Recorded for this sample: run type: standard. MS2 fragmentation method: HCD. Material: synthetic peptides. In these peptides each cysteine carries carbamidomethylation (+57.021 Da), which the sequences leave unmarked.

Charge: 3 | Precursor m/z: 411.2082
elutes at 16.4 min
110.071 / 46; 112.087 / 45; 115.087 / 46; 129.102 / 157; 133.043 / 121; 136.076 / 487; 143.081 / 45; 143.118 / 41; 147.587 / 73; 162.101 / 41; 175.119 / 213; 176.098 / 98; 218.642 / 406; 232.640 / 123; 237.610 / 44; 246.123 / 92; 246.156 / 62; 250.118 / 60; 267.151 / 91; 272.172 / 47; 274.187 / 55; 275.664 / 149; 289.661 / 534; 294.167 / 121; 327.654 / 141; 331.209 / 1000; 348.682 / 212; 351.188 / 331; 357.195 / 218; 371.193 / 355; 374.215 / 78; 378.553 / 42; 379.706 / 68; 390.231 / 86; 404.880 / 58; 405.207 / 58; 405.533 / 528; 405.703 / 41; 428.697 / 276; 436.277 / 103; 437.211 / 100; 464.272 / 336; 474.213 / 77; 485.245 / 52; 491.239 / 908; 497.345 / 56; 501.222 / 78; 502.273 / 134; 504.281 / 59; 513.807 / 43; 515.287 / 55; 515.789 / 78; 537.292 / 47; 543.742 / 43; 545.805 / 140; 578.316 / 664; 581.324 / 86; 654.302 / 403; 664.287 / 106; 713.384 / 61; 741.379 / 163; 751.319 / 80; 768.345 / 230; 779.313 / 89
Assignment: RHGLNYCGVR
Certainty: confident, 99%
Close rivals: -
Mods: only the fixed ones
Molecular formula: C51H82N20O14S
Precursor mass error: -1.0 ppm
Stretches of unproven order: R1-H2
Matched peaks: 110.071 [H immonium] | 112.087 [R-NH3 immonium] | 133.043 [C(cam) immonium] | 136.076 [Y immonium] | 147.587 [b2 2+] | 175.119 [y1] | 176.098 [b3 2+] | 232.640 [b4 2+] | 237.610 [y4-NH3 2+] | 246.123 [y4 2+] | 274.187 [y2] | 289.661 [b5 2+] | 294.167 [b2] | 327.654 [y5 2+] | 331.209 [y3] | 351.188 [b3] | 371.193 [b6 2+] | 405.207 [precursor-H2O 3+] | 405.533 [precursor-NH3 3+] | 436.277 [a4] | 464.272 [b4] | 474.213 [y4-NH3] | 491.239 [y4] | 578.316 [b5] | 654.302 [y5] | 713.384 [a6] | 741.379 [b6] | 751.319 [y6-NH3] | 768.345 [y6]